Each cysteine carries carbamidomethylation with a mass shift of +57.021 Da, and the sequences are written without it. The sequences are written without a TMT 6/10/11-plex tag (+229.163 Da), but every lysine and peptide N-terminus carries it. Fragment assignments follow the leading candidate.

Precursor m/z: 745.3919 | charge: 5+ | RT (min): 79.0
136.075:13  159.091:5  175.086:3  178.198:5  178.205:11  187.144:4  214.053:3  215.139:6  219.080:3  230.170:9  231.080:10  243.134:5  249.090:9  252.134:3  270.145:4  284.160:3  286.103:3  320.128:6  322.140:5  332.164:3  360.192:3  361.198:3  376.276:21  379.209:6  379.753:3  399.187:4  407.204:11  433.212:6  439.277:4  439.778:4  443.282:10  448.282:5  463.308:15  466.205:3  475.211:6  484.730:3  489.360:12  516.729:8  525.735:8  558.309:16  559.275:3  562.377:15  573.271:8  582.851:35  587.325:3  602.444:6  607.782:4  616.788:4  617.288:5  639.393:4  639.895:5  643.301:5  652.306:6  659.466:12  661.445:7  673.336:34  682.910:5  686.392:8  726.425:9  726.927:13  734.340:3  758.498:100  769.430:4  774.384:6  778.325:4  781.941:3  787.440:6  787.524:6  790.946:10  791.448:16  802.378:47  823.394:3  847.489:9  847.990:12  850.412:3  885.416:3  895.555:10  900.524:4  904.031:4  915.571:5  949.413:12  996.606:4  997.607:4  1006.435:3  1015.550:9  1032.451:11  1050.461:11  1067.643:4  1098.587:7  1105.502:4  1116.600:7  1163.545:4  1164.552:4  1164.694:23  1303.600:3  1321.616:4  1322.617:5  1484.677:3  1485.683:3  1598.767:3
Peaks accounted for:
- 376.276: y1
- 463.308: y2
- 562.377: y3
- 661.445: y4
- 758.498: y5
- 379.753: y5++
- 895.555: y6
- 448.282: y6++
- 996.606: y7
- 1067.643: y8
- 1164.694: y9
- 582.851: y9++
- 639.393: y10++
- 682.910: y11++
- 726.425: y12++
- 790.946: y13++
- 847.489: y14++
- 904.031: y15++
- 443.282: b3
- 558.309: b4
- 673.336: b5
- 802.378: b6
- 949.413: b7
- 1050.461: b8
- 1163.545: b9
- 1321.616: b11
- 1484.677: b12
- 439.277: y6-H2O++
- 781.941: y13-H2O++
- 885.416: b7-CH4SO
- 1032.451: b8-H2O
- 1303.600: b11-H2O
- 774.384: a6
- 187.144: int. TL-CO
- 215.139: int. TL
- 219.080: int. M(ox)A
- 231.080: int. M(ox)T-H2O
- 243.134: int. LE
- 249.090: int. M(ox)T
- 252.134: int. PAT-H2O
- 270.145: int. PAT
- 320.128: int. TM(ox)A
- 322.140: int. SAY
- 332.164: int. M(ox)AL
- 407.204: int. PATH
- 433.212: int. ITM(ox)A
- 136.075: imm Y
- 230.170: cleaved tag
- 439.778: y6-H2O++ 13C
- 639.895: y10++ 13C
- 726.927: y12++ 13C
- 791.448: y13++ 13C
- 847.990: y14++ 13C
- 997.607: y7 13C
- 1164.552: b9 13C
- 1322.617: b11 13C
- 1485.683: b12 13C
Putative peptide: GGVDDEM(ox)TLSAYITM(ox)ALLESSLPATHPVVSK
Estimated confidence: 99%
Mods: oxidation on M7 and oxidation on M15 | Molecular formula: C157[13C]8H270N36[15N]2O54S2 | Calculated monoisotopic mass: 3721.9200 Da | Explained intensity: 73% | Neutral mass: 3721.923 Da | Stretches of unproven order: G1-V3, S10-A11, I13-A16

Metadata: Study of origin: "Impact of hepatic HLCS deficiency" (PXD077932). The analysed material came from Mus musculus. Recorded for this sample: run type: fraction series; material: liver; genotype: Hlcs floxed; time: 24 h fasted; tmt mix: eGFP-injected control and iCre-injected Hlcs liver knockout; fraction: 9. Proteins were subjected to digestion with trypsin. MS instrument: Orbitrap Fusion Lumos | fragmentation: HCD.